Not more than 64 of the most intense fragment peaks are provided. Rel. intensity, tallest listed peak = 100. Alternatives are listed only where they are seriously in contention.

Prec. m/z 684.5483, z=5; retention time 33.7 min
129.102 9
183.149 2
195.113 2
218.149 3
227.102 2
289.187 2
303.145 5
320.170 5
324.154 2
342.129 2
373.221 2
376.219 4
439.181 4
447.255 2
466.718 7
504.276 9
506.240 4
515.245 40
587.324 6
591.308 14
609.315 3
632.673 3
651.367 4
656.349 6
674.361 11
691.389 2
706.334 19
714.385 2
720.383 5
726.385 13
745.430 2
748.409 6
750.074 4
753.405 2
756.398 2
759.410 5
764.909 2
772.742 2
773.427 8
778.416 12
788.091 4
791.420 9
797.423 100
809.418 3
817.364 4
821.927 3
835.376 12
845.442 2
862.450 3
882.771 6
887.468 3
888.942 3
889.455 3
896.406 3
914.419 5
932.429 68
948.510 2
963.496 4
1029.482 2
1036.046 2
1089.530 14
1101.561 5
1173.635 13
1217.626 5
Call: YRPLGSVNSDKPLTNPRPPSVGGPPEDSGASAAK
ID confidence: 90%
PTMs: none | Calculated mass: 3417.7277 Da | Precursor mass error: -6.6 ppm | Share of listed intensity explained: 85% | Bond coverage: 24 of 33 | Protein: PALM2-AKAP2 fusion protein (PALM2AKAP2, Q9Y2D5) | Residues: 587-620 | Taxon: Homo sapiens | Measured neutral mass: 3417.705 Da
Fragment assignments: y1-H2O+ 129.102; internal-PP 195.113; y2+ 218.149; internal-PE 227.102; y3+ 289.187; b2-NH3+ 303.145; b2+ 320.170; internal-PPE 324.154; internal-PED 342.129; y4+ 376.219; internal-PPED 439.181; y5+ 447.255; y10++ 466.718; y6+ 504.276; y11-H2O++ 506.240; y11++ 515.245; b5+ 587.324; y7+ 591.308; b11++ 609.315; b17+++ 632.673; b6-H2O+ 656.349; b6+ 674.361; y8+ 706.334; b13++ 714.385; b20+++ 726.385; a7+ 745.430; b7-NH3+ 756.398; b21+++ 759.410; b14++ 764.909; b7+ 773.427; b22+++ 778.416; b23+++ 797.423; y9-H2O+ 817.364; b15++ 821.927; y9+ 835.376; y27+++ 882.771; b8+ 887.468; y19++ 888.942; y10-H2O+ 914.419; y10+ 932.429; b17++ 948.510; y11+ 1029.482; b10+ 1089.530; y23++ 1101.561; b11+ 1217.626

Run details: This sample is of Homo sapiens origin. These are HCD spectra.